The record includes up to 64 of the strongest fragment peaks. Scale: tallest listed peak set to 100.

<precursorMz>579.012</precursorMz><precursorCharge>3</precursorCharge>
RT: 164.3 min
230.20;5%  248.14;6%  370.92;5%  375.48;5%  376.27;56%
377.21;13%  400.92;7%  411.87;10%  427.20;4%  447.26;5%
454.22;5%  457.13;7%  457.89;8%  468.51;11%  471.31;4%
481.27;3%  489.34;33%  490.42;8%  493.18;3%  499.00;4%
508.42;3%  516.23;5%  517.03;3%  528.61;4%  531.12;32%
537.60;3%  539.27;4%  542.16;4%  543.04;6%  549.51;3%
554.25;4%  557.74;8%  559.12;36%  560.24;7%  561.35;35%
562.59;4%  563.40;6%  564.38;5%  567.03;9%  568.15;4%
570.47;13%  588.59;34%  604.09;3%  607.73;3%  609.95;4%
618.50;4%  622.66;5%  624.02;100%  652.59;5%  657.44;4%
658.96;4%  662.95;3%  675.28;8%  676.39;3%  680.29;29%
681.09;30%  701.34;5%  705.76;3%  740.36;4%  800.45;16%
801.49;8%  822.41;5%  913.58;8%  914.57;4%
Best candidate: (+229.16)-PGGFLVIM(+15.99)DALK(+229.16)
Chance of being right: 0.99
Mods: a TMT 6/10/11-plex tag on the N-terminus, oxidation on M8 and a TMT 6/10/11-plex tag on K12 | Chemical formula: C75[13C]8H137N15[15N]2O20S | Calculated monoisotopic mass: 1734.0156 Da | Explained intensity: 55% | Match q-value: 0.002 | Taxon: Homo sapiens | Order not fixed by the main ion series: P1-L5
Peak identities:
376.27 → y1
489.34 → y2
822.41 → y5
411.87 → y5++
468.51 → y6++
701.34 → b5
800.45 → b6
913.58 → b7
531.12 → b8++
588.59 → b9++
624.02 → b10++
680.29 → b11++
471.31 → y2-H2O
657.44 → y4-H2O
377.21 → y1 M+1
490.42 → y2 M+1
801.49 → b6 M+1
914.57 → b7 M+1

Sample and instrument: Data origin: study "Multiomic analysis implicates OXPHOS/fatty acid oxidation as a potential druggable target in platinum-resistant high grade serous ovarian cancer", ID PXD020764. The analysed material came from Homo sapiens. Paired high grade serous ovarian cancer cell lines taken from three patients before and after acquiring platinum resistance were treated with carboplatin (8 and 24 hours) or vehicle, in biological triplicate, and profiled by multiomics to find pathways linked to resistance. These runs are the acetylome of the cell lines, multiplexed as six TMT-10plex groups, each with a pooled bridge channel. Sample conditions: material: cells; health: high grade serous ovarian cancer; extract: acetyl-lysine peptide enrichment (acetylome); multiplexed conditions: cell line pairs (platinum-sensitive and resistant), carboplatin 8 h, 24 h or vehicle, plus bridge channel. For digestion, trypsin was used. Setup: Orbitrap Fusion, CID. Low-resolution MS/MS; allow 0.5 m/z on fragment masses.